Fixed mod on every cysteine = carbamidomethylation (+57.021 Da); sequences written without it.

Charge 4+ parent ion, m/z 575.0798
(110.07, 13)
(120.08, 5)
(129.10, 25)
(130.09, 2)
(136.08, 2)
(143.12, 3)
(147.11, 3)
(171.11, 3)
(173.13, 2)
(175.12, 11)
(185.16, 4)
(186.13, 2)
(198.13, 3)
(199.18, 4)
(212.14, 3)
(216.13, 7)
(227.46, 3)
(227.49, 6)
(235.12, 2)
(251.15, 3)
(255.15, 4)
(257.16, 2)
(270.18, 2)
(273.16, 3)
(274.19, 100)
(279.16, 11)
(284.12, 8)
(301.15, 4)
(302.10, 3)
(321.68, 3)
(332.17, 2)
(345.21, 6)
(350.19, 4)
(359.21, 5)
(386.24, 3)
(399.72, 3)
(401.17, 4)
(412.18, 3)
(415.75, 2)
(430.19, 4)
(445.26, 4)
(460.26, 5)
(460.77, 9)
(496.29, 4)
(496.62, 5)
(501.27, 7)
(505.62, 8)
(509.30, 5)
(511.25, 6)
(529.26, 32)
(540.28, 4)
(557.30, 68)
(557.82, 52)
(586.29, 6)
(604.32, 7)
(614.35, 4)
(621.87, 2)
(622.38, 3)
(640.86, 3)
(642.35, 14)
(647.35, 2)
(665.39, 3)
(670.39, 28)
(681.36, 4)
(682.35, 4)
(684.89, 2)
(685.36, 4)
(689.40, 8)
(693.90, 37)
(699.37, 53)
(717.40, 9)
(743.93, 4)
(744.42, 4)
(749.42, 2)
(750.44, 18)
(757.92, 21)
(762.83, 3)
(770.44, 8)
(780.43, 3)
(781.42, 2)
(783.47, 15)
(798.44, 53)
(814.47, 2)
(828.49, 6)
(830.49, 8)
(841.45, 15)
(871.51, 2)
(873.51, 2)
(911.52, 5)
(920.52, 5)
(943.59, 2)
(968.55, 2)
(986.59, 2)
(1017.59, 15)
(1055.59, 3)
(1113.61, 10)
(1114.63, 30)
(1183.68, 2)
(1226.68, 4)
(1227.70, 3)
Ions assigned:
ion	m/z
y(1) +R	175.12
y(2) +V	274.19
y(4) +AD	460.26
y(5) +P	557.30
y(5) 2+	279.16
y(6) +L	670.39
y(7) +I	783.47
y(8) +H	920.52
y(8) 2+	460.77
y(9) +P	1017.59
y(9) 2+	509.30
y(10) +P	1114.63
y(10) 2+	557.82
y(11) 2+ +K	621.87
y(12) 2+ +S	665.39
y(13) 2+ +G	693.90
y(14) 2+ +I	750.44
y(16) 2+ +GV	828.49
b(2) +KG	186.13
b(3) +D	301.15
b(4) +E	430.19
b(5) +V	529.26
b(6) +I	642.35
b(6) 2+	321.68
b(7) +G	699.37
b(7) 2+	350.19
b(8) +V	798.44
b(8) 2+	399.72
b(9) +I	911.52
b(10) +G	968.55
b(11) +S	1055.59
b(12) +K	1183.68
b(13) 2+ +P	640.86
b(14) 2+ +P	689.40
b(15) 2+ +H	757.92
b(15) 3+	505.62
b(16) 2+ +I	814.47
y(2)-NH3	257.16
y(5)-NH3	540.28
y(13)-H2O 2+	684.89
b(3)-NH3	284.12
b(4)-H2O	412.18
b(5)-H2O	511.25
b(7)-H2O	681.36
b(7)-NH3	682.35
b(8)-H2O	780.43
b(8)-NH3	781.42
b(15)-NH3 2+	749.42
a(3)	273.16
a(5)	501.27
a(6)	614.35
a(8)	770.44
int IG-CO	143.12
int IG	171.11
int SK-H2O	198.13
int SK	216.13
int PH	235.12
int VIG	270.18
int GDE	302.10
int PPH	332.17
int IGSK	386.24
int GDEV	401.17
int PPHI	445.26
imm. H	110.07
y(11) 2+ M+1	622.38
Call: KGDEVIGVIGSKPPHILPADVR (near certain, 99%)
Modified residues: none; Chemical formula: C103H173N29O30; Calculated mass: 2296.2903 Da; Share of listed intensity explained: 81%; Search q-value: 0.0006

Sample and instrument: Protein cleavage by trypsin. Instrument = Q Exactive HF; fragmentation = HCD.